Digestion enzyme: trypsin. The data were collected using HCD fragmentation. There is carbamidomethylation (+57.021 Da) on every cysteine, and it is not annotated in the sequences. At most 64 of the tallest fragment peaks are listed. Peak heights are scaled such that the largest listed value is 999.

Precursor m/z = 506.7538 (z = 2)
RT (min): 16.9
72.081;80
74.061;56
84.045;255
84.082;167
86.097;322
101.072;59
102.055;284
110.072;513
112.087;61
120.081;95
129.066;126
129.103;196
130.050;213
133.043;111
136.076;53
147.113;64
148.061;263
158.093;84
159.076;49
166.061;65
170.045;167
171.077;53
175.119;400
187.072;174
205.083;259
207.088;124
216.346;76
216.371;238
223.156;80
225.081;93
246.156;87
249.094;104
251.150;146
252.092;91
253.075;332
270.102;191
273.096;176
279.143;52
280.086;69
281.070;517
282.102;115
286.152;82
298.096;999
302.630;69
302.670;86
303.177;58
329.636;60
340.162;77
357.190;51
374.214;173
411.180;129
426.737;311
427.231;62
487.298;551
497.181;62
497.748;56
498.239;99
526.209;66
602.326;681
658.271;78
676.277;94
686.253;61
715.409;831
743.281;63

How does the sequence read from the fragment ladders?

Precursor m/z 506.7538 at 2+ works out to 1011.493 Da neutral mass.

y series, C-terminal end first, starting from the mass of water plus a proton (19.018):
y1 175.119: +156.101 = R
y2 303.177: +128.058 = Q
y3 374.214: +71.037 = A
y4 487.298: +113.084 = L/I
y5 602.326: +115.028 = D
y6 715.409: +113.083 = L/I
Gap from the last y ion to MH+: 297.09 = a gap that may be C(+57.02) + H (this step gives no order)

b series, read from the N-terminus, starting from a proton (1.007):
b2 298.096: +297.089 = a gap that may be C(+57.02) + H (this step gives no order)
b3 411.180: +113.084 = L/I
b4 526.209: +115.029 = D

So far the sequence reads (297.089 Da)LDLAQR, with masses in place of the unread parts. Leu and Ile weigh the same, so both are written L.

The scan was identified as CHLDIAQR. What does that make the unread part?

The gap of 297.089 is C(cam)H, calculated 297.090.
Calculated mass 1011.492 Da; observed 1011.493 Da.

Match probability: 99%
Labelled peaks: 298.096 [b2], 715.409 [y6], 602.326 [y5], 487.298 [y4], 110.072 [imm(H)], 175.119 [y1], 86.097 [imm(L/I)], 426.737 [y7 2+], 84.045 [imm(Q-NH3)], 270.102 [a2], 374.214 [y3], 251.150 [int(HL)], 411.180 [b3], 133.043 [a1], 498.239 [p-NH3 2+], 158.093 [y1-NH3], 286.152 [y2-NH3], 223.156 [int(HL-CO)], 280.086 [b2-H2O], 526.209 [b4], 112.087 [imm(R-NH3)], 101.072 [imm(Q)], 303.177 [y2], 497.748 [p-H2O 2+], 357.190 [y3-NH3]